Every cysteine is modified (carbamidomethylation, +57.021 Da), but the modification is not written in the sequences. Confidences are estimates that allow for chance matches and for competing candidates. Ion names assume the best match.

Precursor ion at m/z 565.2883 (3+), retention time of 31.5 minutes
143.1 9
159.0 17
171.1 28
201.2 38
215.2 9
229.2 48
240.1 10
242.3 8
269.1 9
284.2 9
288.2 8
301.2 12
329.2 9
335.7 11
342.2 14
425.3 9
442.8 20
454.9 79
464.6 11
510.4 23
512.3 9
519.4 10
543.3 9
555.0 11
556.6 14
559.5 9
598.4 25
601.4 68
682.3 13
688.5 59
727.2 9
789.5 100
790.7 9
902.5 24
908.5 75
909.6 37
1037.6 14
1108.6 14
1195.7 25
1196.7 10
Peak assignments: 171.1 is b2 | 229.2 is y2-NH3 | 242.3 is b3 | 301.2 is a4 | 329.2 is b4 or b8++ | 454.9 is y8++ | 510.4 is y9-H2O++ | 519.4 is y9++ | 555.0 is y10++ | 559.5 is precursor-H2O+++ | 598.4 is y11++ | 682.3 is y6 | 727.2 is y14++ | 908.5 is y8 | 909.6 is y8 13C | 1037.6 is y9 | 1108.6 is y10 | 1195.7 is y11 | 1196.7 is y11 13C
Shortlist: {"LGASAVSAEPEGHELAR": "almost certain, 99%"}
Theoretical neutral mass: 1692.8431 Da | Matched intensity: 50% | Cleavages seen: 7 of 16 | Species: Toxoplasma gondii | Observed mass: 1692.843 Da | Residues whose order the peaks leave open: L1-G2, S4-V6, P10-E11, G12-R17

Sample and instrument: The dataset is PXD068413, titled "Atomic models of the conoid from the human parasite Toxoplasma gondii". The sample originates from Toxoplasma gondii. Peptides were produced with trypsin as the protease. Acquisition was done on Orbitrap Eclipse. The fragment scans are low resolution (about ±0.5 m/z).